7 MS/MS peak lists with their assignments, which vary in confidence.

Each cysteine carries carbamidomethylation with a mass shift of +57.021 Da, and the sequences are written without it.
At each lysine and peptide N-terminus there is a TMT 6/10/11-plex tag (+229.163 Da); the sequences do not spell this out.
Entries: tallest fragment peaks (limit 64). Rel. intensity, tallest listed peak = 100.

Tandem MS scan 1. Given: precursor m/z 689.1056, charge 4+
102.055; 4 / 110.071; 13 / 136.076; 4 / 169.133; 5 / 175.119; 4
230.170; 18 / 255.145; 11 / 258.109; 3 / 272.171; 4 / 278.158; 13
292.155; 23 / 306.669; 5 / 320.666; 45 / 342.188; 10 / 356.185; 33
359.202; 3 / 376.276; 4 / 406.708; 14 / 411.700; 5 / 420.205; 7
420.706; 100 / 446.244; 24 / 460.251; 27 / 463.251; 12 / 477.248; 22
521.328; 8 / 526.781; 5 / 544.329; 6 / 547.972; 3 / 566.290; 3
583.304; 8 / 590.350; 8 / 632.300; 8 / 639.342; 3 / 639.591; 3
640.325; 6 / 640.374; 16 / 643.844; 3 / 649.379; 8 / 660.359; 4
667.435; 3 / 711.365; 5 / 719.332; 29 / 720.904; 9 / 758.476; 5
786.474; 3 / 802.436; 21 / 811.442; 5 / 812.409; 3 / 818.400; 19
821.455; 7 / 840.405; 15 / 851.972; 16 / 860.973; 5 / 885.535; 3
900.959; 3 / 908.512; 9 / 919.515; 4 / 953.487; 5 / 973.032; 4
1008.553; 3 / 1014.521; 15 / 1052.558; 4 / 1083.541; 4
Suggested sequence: TDHGAEIVYKS(ph)PVVSGDTSPR
Assignment confidence: very high
Peak annotations:
* 420.706 = b6++
* 320.666 = b4++
* 356.185 = b5++
* 719.332 = y7
* 460.251 = y4
* 446.244 = b2
* 292.155 = b3++
* 477.248 = b7++
* 802.436 = y13-H3PO4++
* 818.400 = y8
* 230.170 = tag ion
* 851.972 = y14-H3PO4++
* 1014.521 = y10
* 840.405 = b6
* 110.071 = imm. H
* 255.145 = y2-NH3
* 720.904 = y12-H3PO4++
* 908.512 = y15-H3PO4++
* 632.300 = y6
* 521.328 = YK internal
* 583.304 = b3
* 821.455 = b11-H3PO4++
* 640.325 = b4
* 711.365 = b5
* 526.781 = b8++
* 953.487 = b7
* 411.700 = b6-H2O++
* 973.032 = y16-H3PO4++
* 272.171 = y2
* 1083.541 = y11-H3PO4
* 175.119 = y1
* 102.055 = imm. E
* 136.076 = imm. Y
* 1052.558 = b8
* 919.515 = b13-H3PO4++
* 812.409 = a6
* 900.959 = y14++
* 258.109 = GAE internal
* 1008.553 = y17-H3PO4++
* 359.202 = y3

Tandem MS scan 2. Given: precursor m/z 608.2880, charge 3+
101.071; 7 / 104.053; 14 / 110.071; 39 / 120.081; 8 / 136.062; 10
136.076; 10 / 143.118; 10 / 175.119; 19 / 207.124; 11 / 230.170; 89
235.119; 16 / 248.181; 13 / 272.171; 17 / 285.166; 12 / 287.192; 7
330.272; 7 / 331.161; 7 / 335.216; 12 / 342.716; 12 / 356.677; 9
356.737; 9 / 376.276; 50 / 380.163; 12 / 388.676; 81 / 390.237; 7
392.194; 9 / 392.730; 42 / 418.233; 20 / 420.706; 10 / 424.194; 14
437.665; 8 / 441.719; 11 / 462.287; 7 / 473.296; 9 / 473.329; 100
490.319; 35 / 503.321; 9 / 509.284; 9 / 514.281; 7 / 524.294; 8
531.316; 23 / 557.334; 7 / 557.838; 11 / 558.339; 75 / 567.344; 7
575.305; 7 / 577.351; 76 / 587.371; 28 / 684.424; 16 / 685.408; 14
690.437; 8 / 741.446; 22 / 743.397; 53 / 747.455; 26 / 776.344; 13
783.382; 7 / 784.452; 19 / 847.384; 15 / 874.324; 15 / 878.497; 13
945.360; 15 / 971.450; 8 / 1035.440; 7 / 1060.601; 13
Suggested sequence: SQS(ph)M(ox)DAMGLSNK
Assignment confidence: low
Alternative assignments: S(ph)QSM(ox)DAMGLSNK [low]
Peak annotations for the leading candidate:
* 230.170 = tag ion
* 577.351 = y3
* 376.276 = y1
* 490.319 = y2
* 747.455 = y5
* 945.360 = b6
* 847.384 = b6-H3PO4
* 874.324 = b5
* 104.053 = imm. M
* 878.497 = y6
* 776.344 = b5-H3PO4
* 473.296 = y2-NH3
* 690.437 = y4
* 514.281 = b3-H3PO4
* 1035.440 = b8-H3PO4
* 101.071 = imm. Q

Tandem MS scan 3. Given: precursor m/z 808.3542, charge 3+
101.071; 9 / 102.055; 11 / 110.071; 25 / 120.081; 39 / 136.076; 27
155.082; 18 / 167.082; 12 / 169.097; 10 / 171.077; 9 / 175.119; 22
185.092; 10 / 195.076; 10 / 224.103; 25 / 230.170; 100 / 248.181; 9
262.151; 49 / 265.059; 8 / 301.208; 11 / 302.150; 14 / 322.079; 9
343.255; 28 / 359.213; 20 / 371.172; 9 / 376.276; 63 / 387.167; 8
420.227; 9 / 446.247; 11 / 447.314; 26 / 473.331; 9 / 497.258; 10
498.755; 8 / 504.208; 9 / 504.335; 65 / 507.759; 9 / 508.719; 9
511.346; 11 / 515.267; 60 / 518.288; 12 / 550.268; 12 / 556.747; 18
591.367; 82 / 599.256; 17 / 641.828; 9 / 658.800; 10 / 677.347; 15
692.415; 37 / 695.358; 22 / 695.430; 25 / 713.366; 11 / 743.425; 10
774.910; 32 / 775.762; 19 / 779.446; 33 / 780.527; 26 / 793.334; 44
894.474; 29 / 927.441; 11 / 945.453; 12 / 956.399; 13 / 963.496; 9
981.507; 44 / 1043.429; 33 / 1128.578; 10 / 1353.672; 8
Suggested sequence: ESS(ph)PTYS(ph)PGFSDSTSGAK
Assignment confidence: high
Peak annotations:
* 230.170 = tag ion
* 591.367 = y4
* 504.335 = y3
* 376.276 = y1
* 515.267 = b3-H3PO4
* 981.507 = y8
* 793.334 = b5-H2O
* 120.081 = imm. F
* 692.415 = y5
* 1043.429 = b7-H3PO4
* 779.446 = y6
* 894.474 = y7
* 136.076 = imm. Y
* 447.314 = y2
* 359.213 = b1
* 155.082 = PG internal
* 302.150 = PGF internal
* 956.399 = b6-H2O
* 446.247 = b2
* 102.055 = imm. E
* 713.366 = b5-H3PO4
* 1128.578 = y9
* 504.208 = PGFSD internal
* 641.828 = y11++
* 322.079 = S(ph)PG internal
* 963.496 = y8-H2O
* 265.059 = S(ph)P internal

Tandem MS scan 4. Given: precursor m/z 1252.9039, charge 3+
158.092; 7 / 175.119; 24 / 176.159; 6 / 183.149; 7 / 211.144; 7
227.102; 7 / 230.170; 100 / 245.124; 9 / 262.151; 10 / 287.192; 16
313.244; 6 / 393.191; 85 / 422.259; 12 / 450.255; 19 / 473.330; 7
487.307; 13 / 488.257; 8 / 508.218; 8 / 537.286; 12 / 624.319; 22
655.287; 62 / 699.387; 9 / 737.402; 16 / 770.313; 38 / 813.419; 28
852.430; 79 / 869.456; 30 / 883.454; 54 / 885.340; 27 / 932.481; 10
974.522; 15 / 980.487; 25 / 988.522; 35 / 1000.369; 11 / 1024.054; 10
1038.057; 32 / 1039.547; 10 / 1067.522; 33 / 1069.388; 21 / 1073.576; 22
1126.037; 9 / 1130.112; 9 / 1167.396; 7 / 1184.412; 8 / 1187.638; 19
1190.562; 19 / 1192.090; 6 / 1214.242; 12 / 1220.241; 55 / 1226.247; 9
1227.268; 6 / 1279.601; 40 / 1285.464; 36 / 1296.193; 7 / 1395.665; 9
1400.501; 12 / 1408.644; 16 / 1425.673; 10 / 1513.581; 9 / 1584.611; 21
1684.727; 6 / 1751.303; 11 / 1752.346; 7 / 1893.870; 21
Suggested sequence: GYSSLDQSPDEKPLVALDTDS(ph)DDDFDMSR
Assignment confidence: very high
Peak annotations:
* 230.170 = tag ion
* 393.191 = y3
* 852.430 = b6
* 655.287 = y5
* 1220.241 = p-H3PO4+++
* 883.454 = b12++
* 1279.601 = b10
* 770.313 = y6
* 1285.464 = y11-H3PO4
* 988.522 = b14++
* 1067.522 = b8
* 1038.057 = b15++
* 885.340 = y7
* 980.487 = b7
* 175.119 = y1
* 624.319 = b4
* 1073.576 = b16++
* 1069.388 = y9-H3PO4
* 1584.611 = y14-H3PO4
* 1190.562 = y19-H3PO4++
* 450.255 = b2
* 1187.638 = b18++
* 737.402 = b5
* 287.192 = b1
* 1408.644 = b11
* 487.307 = EK internal
* 1400.501 = y12-H3PO4
* 537.286 = b3
* 422.259 = a2
* 1000.369 = y8
* 262.151 = y2
* 1513.581 = y13-H3PO4
* 1130.112 = b17++
* 245.124 = y2-NH3
* 1126.037 = y18-H3PO4++
* 699.387 = PDEK internal
* 508.218 = y4
* 1184.412 = y10-H3PO4
* 183.149 = PL-CO internal
* 211.144 = PL internal
* 158.092 = y1-NH3

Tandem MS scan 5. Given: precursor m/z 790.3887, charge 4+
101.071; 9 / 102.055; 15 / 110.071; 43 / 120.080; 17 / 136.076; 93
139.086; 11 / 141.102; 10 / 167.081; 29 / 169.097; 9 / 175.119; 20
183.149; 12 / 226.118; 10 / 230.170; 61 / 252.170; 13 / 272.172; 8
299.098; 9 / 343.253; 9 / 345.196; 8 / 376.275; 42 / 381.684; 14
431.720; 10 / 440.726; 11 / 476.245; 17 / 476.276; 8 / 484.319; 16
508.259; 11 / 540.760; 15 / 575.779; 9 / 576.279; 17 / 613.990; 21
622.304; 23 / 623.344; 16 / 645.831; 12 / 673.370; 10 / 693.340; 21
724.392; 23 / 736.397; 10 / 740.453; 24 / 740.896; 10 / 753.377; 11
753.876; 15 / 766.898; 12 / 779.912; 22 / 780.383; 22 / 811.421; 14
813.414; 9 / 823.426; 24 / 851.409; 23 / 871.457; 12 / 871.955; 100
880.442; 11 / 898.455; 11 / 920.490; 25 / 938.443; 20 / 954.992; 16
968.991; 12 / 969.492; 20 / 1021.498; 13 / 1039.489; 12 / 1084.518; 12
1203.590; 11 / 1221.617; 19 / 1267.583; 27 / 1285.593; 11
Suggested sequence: DYNASASTIS(ph)PPSSMEEDKFSK
Assignment confidence: very high
Peak annotations:
* 871.955 = y11++
* 136.076 = imm. Y
* 230.170 = tag ion
* 376.275 = y1
* 823.426 = y10++
* 851.409 = b6
* 622.304 = b3
* 779.912 = y9++
* 613.990 = y12+++
* 693.340 = b4
* 938.443 = b7
* 120.080 = imm. F
* 954.992 = y13-H3PO4++
* 484.319 = y4++
* 102.055 = imm. E
* 1039.489 = b8
* 508.259 = b2
* 736.397 = y8++
* 345.196 = b1

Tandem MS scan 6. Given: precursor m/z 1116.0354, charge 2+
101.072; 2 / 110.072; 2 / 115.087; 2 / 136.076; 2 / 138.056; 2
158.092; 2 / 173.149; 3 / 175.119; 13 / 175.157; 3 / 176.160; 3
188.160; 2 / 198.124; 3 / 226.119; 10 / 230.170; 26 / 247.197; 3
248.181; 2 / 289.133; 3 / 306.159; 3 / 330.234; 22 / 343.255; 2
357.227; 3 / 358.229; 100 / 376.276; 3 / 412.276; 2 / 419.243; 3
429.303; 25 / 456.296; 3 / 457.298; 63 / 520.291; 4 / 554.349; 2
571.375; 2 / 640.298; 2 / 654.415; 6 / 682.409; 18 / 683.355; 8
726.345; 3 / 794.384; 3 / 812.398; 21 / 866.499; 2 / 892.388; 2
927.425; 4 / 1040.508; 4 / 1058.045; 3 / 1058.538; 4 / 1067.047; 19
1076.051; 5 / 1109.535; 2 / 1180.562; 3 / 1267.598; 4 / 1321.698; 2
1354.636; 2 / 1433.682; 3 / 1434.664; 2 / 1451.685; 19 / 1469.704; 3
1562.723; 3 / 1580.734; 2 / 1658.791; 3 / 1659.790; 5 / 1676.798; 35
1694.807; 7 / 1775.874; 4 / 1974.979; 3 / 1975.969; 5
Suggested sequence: QVPQPSSAS(ph)LDEYTLMR
Assignment confidence: high
Alternative assignments: QVPQPSS(ph)ASLDEYTLMR [very low]
Peak annotations for the leading candidate:
* 358.229 = b1
* 457.298 = b2
* 1676.798 = y15-H3PO4
* 230.170 = tag ion
* 429.303 = a2
* 330.234 = a1
* 812.398 = y6
* 1451.685 = y13-H3PO4
* 1067.047 = p-H3PO4++
* 682.409 = b4
* 175.119 = y1
* 226.119 = PQ internal
* 683.355 = y5
* 654.415 = a4
* 520.291 = y4
* 1267.598 = y11-H3PO4
* 1040.508 = y8
* 1775.874 = y16-H3PO4
* 927.425 = y7
* 726.345 = y13-H3PO4++
* 794.384 = y6-H2O
* 198.124 = PQ-CO internal
* 419.243 = y3
* 289.133 = y2-NH3
* 1180.562 = y10-H3PO4
* 306.159 = y2
* 866.499 = b6
* 136.076 = imm. Y
* 1109.535 = y9-H3PO4
* 554.349 = b3
* 1354.636 = y12-H3PO4
* 101.072 = imm. Q
* 158.092 = y1-NH3
* 1321.698 = b11-H3PO4

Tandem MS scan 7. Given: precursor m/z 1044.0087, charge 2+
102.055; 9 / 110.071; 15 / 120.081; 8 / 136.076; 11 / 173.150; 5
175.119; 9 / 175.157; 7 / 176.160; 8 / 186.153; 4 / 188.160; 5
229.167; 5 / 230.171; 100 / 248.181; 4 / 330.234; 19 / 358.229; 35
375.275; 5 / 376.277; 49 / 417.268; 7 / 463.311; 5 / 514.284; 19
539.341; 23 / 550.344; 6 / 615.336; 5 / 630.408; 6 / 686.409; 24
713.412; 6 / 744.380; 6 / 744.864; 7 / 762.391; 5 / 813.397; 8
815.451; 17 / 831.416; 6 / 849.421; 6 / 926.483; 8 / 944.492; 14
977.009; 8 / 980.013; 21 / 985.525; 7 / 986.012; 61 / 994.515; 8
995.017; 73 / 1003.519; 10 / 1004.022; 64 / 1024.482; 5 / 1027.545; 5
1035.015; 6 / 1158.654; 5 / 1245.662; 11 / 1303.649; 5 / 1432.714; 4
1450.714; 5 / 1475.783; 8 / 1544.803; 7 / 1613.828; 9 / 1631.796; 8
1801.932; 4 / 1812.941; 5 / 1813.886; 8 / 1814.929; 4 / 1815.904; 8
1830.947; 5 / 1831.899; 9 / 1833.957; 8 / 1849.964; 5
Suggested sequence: QSSTESIT(ph)EEFYK
Assignment confidence: low
Alternative assignments: QSS(ph)TESITEEFYK [very low]; QS(ph)STESITEEFYK [very low]
Peak annotations for the leading candidate:
* 230.171 = tag ion
* 995.017 = p-H3PO4++
* 376.277 = y1
* 358.229 = b1
* 686.409 = y3
* 539.341 = y2
* 330.234 = a1
* 514.284 = b3-H2O
* 815.451 = y4
* 944.492 = y5
* 136.076 = imm. Y
* 102.055 = imm. E
* 926.483 = y5-H2O
* 120.081 = imm. F
* 1631.796 = y12-H3PO4
* 417.268 = a2
* 849.421 = b6
* 744.380 = b5-H2O
* 762.391 = b5
* 615.336 = b4-H2O

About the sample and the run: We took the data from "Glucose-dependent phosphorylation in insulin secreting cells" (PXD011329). Sampled organism(s): Rattus norvegicus. The study asks how glucose stimulation changes protein phosphorylation and kinase activity over time in insulin-secreting rat beta-cells. INS-1E cells were exposed to high glucose (16.7 mM) or kept at low glucose (2.5 mM) for 5, 30 and 60 min. Samples were TMT10plex-multiplexed, so each run holds several conditions, and both phospho-enriched and non-enriched fractions were analysed. Proteolytic enzyme: trypsin. Measurements were performed with LTQ Orbitrap Elite as the instrument.